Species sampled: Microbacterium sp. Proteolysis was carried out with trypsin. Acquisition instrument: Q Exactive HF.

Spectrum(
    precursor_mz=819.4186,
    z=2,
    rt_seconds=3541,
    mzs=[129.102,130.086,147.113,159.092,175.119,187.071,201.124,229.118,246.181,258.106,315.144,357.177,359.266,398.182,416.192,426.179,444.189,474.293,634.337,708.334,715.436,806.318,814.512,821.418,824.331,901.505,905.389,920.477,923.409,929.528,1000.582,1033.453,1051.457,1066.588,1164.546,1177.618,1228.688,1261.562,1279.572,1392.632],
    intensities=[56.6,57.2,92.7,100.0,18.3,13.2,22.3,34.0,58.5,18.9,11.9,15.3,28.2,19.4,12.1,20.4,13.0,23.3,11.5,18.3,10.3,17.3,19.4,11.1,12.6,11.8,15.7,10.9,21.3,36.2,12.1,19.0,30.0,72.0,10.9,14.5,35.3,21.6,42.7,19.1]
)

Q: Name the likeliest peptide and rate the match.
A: EGAWQHDVQIDLVK, probability 99%

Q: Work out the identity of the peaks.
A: 159.092 imm(W), 147.113 y_1, 1066.588 y_9, 246.181 y_2, 130.086 y_1-NH3, 129.102 y_1-H2O, 1279.572 b_11, 929.528 y_8, 229.118 ID internal, 1051.457 b_9, 359.266 y_3, 474.293 y_4, 201.124 ID-CO internal, 1261.562 b_11-H2O, 923.409 b_8, 426.179 b_4-H2O, 814.512 y_7, 1033.453 b_9-H2O, 258.106 b_3, 806.318 b_7-H2O, 905.389 b_8-H2O, 357.177 QID internal, 1177.618 y_10-NH3, 187.071 b_2, 444.189 b_4, 824.331 b_7, 416.192 a_4, 315.144 WQ internal, 1164.546 b_10, 715.436 y_6

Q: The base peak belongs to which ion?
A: What appears at m/z 159.092 is imm(W), namely the immonium ion of tryptophan.